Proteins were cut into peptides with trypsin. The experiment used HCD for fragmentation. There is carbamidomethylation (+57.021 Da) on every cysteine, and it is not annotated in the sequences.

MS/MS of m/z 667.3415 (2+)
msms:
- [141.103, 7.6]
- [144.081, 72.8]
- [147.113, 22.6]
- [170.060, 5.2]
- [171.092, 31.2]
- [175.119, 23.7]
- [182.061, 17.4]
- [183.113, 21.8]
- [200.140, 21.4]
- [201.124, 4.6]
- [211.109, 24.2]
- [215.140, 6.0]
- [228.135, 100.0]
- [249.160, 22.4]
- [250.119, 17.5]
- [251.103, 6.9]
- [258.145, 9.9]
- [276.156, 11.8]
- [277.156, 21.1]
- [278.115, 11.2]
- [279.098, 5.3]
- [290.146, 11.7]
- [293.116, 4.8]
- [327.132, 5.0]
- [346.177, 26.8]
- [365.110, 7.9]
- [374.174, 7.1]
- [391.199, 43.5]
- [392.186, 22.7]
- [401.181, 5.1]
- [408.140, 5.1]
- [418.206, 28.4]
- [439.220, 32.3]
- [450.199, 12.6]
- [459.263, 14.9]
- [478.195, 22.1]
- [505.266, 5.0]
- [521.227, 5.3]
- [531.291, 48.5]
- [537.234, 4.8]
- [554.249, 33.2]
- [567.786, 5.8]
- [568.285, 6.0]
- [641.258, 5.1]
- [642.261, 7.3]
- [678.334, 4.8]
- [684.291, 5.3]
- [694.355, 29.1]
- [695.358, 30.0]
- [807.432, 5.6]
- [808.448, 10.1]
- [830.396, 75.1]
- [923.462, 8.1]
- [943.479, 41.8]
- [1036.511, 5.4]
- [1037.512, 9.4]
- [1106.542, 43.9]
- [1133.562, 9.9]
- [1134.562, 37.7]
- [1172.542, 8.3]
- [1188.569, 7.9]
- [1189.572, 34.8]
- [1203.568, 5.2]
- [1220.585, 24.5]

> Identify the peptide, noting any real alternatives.
INYLYLDYEK (99%)

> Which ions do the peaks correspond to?
147.113 is y1 | 200.140 is a2 | 211.109 is b2-NH3 | 228.135 is b2 | 249.160 is int. YL-CO | 250.119 is int. NY-CO | 251.103 is int. DY-CO | 258.145 is y2-H2O | 276.156 is y2 | 277.156 is int. YL | 278.115 is int. NY | 279.098 is int. DY | 293.116 is int. YE | 374.174 is b3-NH3 | 391.199 is b3 | 392.186 is int. YLD | 408.140 is int. DYE | 439.220 is y3 | 505.266 is int. LYLD | 521.227 is int. LDYE | 554.249 is y4 | 830.396 is y6 | 943.479 is y7 | 1106.542 is y8 | 1203.568 is y9-NH3 | 1220.585 is y9

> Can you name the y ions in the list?
y1, y2, y3, y4, y6, y7, y8 and y9.

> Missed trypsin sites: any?
The peptide contains none.

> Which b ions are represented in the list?
b2 and b3.